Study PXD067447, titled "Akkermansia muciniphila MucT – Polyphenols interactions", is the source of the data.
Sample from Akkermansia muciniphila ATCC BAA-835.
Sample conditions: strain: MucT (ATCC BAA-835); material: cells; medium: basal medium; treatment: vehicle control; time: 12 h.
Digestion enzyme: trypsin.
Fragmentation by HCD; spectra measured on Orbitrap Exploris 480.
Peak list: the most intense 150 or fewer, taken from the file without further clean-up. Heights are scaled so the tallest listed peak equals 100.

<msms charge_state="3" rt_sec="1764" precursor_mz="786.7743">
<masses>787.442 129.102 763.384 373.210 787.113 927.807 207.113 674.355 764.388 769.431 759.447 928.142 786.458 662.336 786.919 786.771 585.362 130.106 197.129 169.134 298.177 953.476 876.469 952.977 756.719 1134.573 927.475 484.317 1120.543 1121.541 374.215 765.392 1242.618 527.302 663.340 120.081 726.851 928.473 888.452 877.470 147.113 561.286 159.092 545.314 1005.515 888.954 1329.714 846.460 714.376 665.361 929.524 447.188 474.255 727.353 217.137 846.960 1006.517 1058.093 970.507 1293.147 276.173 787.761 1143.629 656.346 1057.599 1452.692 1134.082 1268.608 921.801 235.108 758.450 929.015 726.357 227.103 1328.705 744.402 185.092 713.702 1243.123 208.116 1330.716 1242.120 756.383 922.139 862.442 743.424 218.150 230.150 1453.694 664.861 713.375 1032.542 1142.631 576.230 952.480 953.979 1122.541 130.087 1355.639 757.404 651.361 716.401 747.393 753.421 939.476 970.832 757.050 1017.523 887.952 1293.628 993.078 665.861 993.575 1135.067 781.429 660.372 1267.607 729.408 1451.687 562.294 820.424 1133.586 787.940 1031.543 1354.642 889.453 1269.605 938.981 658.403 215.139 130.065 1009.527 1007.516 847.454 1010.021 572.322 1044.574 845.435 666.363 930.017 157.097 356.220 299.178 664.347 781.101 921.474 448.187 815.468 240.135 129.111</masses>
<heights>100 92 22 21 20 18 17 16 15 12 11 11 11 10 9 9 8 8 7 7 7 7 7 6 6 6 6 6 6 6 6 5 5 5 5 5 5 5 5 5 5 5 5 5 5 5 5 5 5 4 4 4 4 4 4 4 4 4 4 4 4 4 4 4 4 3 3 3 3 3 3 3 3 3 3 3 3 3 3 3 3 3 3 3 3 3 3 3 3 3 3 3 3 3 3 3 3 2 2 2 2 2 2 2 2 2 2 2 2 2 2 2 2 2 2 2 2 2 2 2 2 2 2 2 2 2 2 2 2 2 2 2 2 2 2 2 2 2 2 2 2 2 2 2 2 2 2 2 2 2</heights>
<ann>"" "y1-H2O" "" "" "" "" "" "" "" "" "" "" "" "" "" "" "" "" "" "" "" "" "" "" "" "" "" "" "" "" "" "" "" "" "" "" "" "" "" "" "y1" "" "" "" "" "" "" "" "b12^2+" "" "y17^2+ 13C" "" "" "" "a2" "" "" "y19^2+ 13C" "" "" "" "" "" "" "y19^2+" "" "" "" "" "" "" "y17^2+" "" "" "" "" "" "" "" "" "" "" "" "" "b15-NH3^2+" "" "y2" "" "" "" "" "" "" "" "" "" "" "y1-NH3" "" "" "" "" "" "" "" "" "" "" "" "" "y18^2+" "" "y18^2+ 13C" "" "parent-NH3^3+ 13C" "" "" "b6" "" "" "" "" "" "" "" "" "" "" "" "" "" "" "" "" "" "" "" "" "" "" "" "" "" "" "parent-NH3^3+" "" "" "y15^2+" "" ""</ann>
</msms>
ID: MLEKNLIRANEDIVTVSTIAK
Match probability: 0.90
Modifications: none; Formula: C102H180N28O33S; Backbone bonds with an ion: 7 of 20; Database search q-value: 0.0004; Protein match: Antitoxin SocA-like Panacea domain-containing protein (Amuc_0327, B2UMW1); Protein's organism: Akkermansia muciniphila; Measured neutral mass: 2357.301 Da; Stretches of unproven order: M1-L2, N5-L6, I7-D12, I13-I19
Likely co-fragmented peptide: SFKPVTPSNRYKVWPSFDEITTSTPEK, 4+, precursor 786.15. Ions: b2 235.11, y3 373.21, y4 474.26, y5 561.29, b6 660.37, y6 662.34, y7 763.38, y8 876.47, y9 1005.52, y10 1120.54, y11 1267.61, y12 1354.64